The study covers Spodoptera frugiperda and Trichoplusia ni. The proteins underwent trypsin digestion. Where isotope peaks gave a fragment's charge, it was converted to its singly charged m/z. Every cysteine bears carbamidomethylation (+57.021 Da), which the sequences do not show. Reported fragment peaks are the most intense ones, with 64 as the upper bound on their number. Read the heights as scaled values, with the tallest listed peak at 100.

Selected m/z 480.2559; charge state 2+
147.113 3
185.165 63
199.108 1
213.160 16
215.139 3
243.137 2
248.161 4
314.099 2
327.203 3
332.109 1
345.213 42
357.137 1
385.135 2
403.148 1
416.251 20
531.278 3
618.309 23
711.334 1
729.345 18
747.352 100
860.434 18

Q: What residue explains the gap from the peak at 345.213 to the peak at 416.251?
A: Taking the difference yields 71.038, in agreement with alanine (A), residue mass 71.037.

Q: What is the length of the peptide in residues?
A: Residue count: 9.

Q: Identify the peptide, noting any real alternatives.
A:
- VIESDAPTK (prob. 99%)

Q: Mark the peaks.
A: {"747.352": "y7", "185.165": "a2", "345.213": "y3", "618.309": "y6", "416.251": "y4", "729.345": "y7-H2O", "860.434": "y8", "213.160": "b2", "248.161": "y2", "327.203": "y3-H2O", "531.278": "y5", "147.113": "y1", "314.099": "ESD-H2O internal", "332.109": "ESD internal", "403.148": "ESDA internal", "199.108": "PT internal"}

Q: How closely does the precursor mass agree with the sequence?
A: We calculate m/z 480.2558, so the error is +0.1 ppm.

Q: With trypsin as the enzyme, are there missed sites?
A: No.

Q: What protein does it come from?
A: Mitochondrial import receptor subunit TOM70 (LOC113497203, A0A7E5VVS0, Trichoplusia ni), residues 295 to 303.

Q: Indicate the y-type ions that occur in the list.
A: y1, y2, y3, y4, y5, y6, y7 and y8.